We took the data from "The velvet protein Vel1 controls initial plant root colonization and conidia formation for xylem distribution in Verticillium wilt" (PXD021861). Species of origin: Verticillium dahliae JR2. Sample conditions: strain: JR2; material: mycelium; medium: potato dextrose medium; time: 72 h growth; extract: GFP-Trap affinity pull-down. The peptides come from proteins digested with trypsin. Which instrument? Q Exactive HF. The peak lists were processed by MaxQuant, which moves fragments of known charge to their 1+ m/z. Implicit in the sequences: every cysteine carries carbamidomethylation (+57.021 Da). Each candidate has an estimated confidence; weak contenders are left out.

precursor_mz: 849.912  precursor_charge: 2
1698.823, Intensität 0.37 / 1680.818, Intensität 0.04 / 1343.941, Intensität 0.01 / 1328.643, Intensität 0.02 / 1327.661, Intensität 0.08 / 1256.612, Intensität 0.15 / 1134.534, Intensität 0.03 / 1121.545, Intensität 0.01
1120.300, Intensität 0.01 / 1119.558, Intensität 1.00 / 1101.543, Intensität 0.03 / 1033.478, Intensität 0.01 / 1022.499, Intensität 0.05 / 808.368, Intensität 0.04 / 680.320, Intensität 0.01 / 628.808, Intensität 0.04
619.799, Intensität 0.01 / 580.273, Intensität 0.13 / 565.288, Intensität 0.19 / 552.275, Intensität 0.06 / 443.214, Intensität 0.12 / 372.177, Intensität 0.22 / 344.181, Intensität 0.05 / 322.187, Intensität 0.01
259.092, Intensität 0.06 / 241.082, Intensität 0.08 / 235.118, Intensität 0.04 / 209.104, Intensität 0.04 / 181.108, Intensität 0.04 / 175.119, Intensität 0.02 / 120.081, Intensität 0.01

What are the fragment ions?
1119.558 (y9), 1698.823 (prec), 372.177 (b3), 565.288 (y4), 1256.612 (y10), 580.273 (b5), 443.214 (b4), 241.082 (b2-H2O), 1327.661 (y11), 259.092 (b2), 552.275 (a5), 344.181 (a3), 1022.499 (y8), 235.118 (HP internal), 209.104 (AH internal), 808.368 (y6), 181.108 (AH-CO internal), 628.808 (y10++), 1134.534 (b10), 1101.543 (y9-H2O), 175.119 (y1), 120.081 (imm(F)), 322.187 (y2), 619.799 (y10-H2O++), 680.320 (y5)

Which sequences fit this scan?
  (ac)-SEIAHPTIQDGWFR - almost certain

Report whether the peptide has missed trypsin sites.
No missed cleavages.